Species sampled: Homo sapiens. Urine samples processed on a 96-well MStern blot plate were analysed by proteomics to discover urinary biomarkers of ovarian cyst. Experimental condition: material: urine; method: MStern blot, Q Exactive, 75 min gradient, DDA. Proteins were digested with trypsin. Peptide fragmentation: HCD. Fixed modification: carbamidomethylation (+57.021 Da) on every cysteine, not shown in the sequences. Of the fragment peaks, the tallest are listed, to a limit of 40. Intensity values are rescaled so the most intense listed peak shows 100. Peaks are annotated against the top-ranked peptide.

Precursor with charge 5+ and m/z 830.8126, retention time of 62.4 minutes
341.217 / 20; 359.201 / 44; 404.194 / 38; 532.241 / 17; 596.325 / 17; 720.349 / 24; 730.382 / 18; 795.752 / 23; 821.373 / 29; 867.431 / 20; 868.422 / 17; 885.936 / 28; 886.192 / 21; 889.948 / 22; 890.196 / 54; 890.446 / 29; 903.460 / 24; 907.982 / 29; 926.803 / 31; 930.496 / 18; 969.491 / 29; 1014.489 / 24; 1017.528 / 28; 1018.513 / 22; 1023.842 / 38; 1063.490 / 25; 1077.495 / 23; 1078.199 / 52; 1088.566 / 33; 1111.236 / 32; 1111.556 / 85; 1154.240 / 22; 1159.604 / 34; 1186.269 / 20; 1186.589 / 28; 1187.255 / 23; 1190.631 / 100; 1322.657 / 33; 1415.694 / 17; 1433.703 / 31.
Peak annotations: 404.194 -> y_3 +PCK, 926.803 -> y_24^3, 969.491 -> y_25^3 +Q, 1023.842 -> y_26^3 +Y, 1078.199 -> y_27^3 +Y, 1111.236 -> y_28^3 +V, 1186.269 -> y_30^3 +PQ
Peptide candidates: {"FTETNPQVYYQASLRPYGVTVYHSLRQPYATNPCK picked at isotope +1": "weak"}